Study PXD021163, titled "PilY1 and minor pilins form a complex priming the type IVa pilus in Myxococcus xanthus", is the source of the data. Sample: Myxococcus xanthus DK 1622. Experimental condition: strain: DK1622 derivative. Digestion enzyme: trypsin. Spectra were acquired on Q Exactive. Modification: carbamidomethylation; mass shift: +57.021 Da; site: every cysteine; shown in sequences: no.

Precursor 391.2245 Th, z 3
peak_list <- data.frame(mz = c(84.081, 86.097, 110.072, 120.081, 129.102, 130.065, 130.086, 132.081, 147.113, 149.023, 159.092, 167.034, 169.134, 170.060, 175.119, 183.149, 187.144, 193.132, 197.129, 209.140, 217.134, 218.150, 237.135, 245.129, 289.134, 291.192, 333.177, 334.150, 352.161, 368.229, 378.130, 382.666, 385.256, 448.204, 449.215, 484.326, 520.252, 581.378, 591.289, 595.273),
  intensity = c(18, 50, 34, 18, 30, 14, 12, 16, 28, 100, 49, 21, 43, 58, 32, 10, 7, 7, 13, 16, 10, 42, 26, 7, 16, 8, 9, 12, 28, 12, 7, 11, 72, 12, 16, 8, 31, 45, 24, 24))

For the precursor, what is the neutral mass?
1170.652 Da, the result of (m/z minus 1.00728) times 3.

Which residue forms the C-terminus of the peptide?
R, that is, arginine.

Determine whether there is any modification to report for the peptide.
No, none.

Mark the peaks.
86.097 imm L/I
110.072 imm H
169.134 PV-CO internal
175.119 y1
193.132 y3++
197.129 PV internal
209.140 a2
237.135 b2
291.192 y5++
334.150 b3-H2O
352.161 b3
368.229 y3-NH3
385.256 y3
449.215 b4
484.326 y4
520.252 b5
581.378 y5
591.289 b6

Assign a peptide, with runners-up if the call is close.
HVDPAAPVPLR [confident]